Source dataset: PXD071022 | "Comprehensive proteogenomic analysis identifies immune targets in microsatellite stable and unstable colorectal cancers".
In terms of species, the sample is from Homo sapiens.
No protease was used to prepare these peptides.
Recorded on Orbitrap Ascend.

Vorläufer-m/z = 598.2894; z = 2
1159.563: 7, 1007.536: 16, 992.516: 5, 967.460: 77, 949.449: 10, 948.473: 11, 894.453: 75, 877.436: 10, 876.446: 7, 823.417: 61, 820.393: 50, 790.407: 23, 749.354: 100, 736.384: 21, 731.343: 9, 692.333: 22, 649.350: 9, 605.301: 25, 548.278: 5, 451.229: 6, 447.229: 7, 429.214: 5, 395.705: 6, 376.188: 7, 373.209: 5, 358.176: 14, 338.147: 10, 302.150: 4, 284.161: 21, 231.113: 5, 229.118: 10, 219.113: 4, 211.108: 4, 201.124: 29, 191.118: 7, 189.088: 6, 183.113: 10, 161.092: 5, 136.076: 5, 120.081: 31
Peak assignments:
mz,ion
548.278,y5
605.301,y6
692.333,y7
820.393,y9
967.460,y10
229.118,b2
376.188,b3
447.229,b4
749.354,b8
949.449,y10-H2O
211.108,b2-H2O
358.176,b3-H2O
429.214,b4-H2O
731.343,b8-H2O
201.124,a2
191.118,int(FA-CO)
219.113,int(FA)
120.081,F immonium
Best hit: EVFAGSGTSGQR
Match confidence: firm, 99%
Alternative assignments: none
Mass error: +1.1 ppm
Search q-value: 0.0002
Protein: Procollagen C-endopeptidase enhancer 1 (PCOLCE, Q15113)
Species: Homo sapiens
Another precursor seems to contribute: STIASSSSSQLK, 2+, precursor 598.31. Ions: b2 189.088, b4 373.209, y6 649.350, y7 736.384, y8 823.417, y9 894.453, y10 1007.536